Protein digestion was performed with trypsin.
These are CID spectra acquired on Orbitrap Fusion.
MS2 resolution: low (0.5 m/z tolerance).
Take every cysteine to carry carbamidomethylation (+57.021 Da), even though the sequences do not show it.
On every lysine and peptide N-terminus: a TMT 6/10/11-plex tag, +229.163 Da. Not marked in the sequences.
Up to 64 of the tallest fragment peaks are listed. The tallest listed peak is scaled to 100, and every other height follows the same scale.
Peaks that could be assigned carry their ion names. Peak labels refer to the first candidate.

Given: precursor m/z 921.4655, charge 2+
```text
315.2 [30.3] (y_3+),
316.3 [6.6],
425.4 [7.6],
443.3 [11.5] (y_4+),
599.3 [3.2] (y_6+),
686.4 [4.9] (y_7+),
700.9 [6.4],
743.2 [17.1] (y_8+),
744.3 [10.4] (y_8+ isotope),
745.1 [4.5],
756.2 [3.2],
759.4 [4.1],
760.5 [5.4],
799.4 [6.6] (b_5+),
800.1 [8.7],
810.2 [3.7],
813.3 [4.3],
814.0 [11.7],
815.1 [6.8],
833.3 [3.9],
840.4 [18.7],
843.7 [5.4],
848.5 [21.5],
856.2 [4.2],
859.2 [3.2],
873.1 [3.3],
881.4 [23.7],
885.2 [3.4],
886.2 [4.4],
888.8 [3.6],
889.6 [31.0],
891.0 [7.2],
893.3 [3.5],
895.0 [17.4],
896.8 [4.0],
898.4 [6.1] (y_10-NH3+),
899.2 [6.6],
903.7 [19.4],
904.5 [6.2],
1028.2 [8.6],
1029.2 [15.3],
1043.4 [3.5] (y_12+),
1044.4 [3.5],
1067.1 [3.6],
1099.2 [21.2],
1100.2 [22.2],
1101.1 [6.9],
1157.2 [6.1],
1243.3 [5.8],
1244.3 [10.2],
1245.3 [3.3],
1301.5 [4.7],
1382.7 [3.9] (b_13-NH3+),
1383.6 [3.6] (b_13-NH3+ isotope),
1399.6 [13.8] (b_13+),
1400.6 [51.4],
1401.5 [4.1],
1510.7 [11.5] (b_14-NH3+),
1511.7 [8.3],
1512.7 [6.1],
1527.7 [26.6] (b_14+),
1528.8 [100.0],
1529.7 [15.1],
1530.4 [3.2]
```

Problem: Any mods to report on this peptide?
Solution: Negative.

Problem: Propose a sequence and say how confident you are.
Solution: TPQENGATAGSGVQPAQ
Conf.: 99%

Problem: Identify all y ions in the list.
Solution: y3, y4, y6, y7, y8 and y12.

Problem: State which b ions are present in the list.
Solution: b5, b13 and b14.

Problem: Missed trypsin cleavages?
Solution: The peptide contains none.

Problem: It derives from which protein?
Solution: 1-acyl-sn-glycerol-3-phosphate acyltransferase beta (AGPAT2, O15120), residues 262 to 278.